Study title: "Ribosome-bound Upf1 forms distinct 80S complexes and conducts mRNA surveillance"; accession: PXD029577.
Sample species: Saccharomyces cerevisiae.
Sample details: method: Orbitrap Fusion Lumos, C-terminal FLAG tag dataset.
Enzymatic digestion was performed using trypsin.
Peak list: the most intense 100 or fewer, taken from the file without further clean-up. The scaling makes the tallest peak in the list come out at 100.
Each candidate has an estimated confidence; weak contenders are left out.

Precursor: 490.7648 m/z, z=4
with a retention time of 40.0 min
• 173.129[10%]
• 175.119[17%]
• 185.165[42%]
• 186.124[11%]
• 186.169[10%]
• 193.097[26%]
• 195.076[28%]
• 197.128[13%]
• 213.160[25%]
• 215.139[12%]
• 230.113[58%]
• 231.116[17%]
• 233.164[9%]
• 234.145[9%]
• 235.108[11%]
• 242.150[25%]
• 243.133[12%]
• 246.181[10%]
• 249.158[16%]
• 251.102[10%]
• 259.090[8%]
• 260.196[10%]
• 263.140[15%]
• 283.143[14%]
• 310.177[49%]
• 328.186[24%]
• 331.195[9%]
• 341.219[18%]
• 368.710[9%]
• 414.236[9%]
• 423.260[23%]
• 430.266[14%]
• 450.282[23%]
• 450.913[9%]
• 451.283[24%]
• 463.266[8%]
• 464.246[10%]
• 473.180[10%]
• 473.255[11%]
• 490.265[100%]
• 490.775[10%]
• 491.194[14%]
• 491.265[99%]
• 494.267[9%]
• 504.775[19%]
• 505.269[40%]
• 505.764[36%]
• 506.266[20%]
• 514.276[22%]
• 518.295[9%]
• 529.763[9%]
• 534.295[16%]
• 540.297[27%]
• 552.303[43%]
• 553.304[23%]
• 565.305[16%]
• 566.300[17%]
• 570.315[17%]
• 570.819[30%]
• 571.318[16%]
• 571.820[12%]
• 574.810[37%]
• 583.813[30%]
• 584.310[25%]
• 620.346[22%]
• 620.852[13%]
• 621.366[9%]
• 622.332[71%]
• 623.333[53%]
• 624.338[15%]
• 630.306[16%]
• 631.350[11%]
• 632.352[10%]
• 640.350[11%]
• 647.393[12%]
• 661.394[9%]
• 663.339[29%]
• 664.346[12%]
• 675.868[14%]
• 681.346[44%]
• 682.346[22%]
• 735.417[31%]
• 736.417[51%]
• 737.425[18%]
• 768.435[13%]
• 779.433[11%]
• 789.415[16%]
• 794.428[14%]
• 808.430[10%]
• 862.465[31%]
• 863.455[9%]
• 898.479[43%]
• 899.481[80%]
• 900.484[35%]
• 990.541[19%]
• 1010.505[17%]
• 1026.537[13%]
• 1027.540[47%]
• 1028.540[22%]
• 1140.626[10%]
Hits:
1) GKDIKHEISASLEELYK [confident]
Mods: none; Error: -0.6 ppm; Matched intensity: 23%; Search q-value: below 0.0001; Protein match: Mitochondrial protein import protein MAS5 (YDJ1, P25491); Location: 113-129; Taxon: Saccharomyces cerevisiae; Neutral mass: 1959.030 Da; Order not fixed by the main ion series: G1-K2, D3-I4, K5-E7, I8-S9, Y16-K17
Fragment annotation:
m/z 186.124: b2
m/z 283.143: b3-H2O
m/z 310.177: y2
m/z 331.195: b6-H2O++
m/z 414.236: b4
m/z 423.260: y3
m/z 504.775: b9++
m/z 534.295: y4-H2O
m/z 540.297: b10++
m/z 552.303: y4
m/z 553.304: y4 iso1
m/z 574.810: b11-H2O++
m/z 583.813: b11++
m/z 584.310: b11++ iso1
m/z 631.350: b12-H2O++
m/z 640.350: b12++
m/z 663.339: y5-H2O
m/z 664.346: y5-H2O iso1
m/z 681.346: y5
m/z 682.346: y5 iso1
m/z 794.428: y6
m/z 808.430: b7
m/z 863.455: y7-H2O
m/z 990.541: b9-H2O
Another precursor seems to contribute: TQVLQYLGDKFR (3+, m/z 489.94): y1 175.119, b2 230.113, y3 450.282, y4 565.305, y5 622.332, y6 735.417, y7 898.479, y8 1026.537